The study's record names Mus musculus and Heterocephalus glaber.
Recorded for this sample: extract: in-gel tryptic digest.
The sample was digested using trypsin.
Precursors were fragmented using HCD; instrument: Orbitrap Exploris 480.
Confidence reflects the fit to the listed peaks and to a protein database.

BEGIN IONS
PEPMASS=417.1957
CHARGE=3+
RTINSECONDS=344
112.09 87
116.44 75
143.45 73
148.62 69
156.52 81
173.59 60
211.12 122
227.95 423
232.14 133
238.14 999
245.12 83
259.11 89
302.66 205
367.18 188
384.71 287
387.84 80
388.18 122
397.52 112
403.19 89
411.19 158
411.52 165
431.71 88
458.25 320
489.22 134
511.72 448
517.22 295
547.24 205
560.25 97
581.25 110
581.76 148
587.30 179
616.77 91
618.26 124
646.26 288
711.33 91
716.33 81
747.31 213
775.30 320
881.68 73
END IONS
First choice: ARC(+57.02)EEESRGR
Confidence: near certain, 99%
Theoretical neutral mass: 1248.5629 Da | Error: +1.9 ppm | Matched intensity: 69% | Bond coverage: 6 of 9 | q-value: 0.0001 | Measured neutral mass: 1248.565 Da | Residues the ladder does not order: A1-R2, S7-R8, G9-R10
Matched peaks: {"y2 +GR": 232.14, "y4++ +SR": 238.14, "y5++ +E": 302.66, "y6++ +E": 367.18, "y7++ +E": 431.71, "y8++ +C(+57.02)": 511.72, "b3 +ARC(+57.02)": 388.18, "b4 +E": 517.22, "b4++": 259.11, "b5 +E": 646.26, "b6 +E": 775.30, "y4-NH3": 458.25, "y5-NH3": 587.30, "y6-NH3": 716.33, "y9-NH3++": 581.25, "b2-NH3": 211.12, "a4": 489.22, "a5": 618.26, "a6": 747.31, "parent-H2O+++": 411.19, "parent-NH3+++": 411.52, "Imm-R-NH3": 112.09}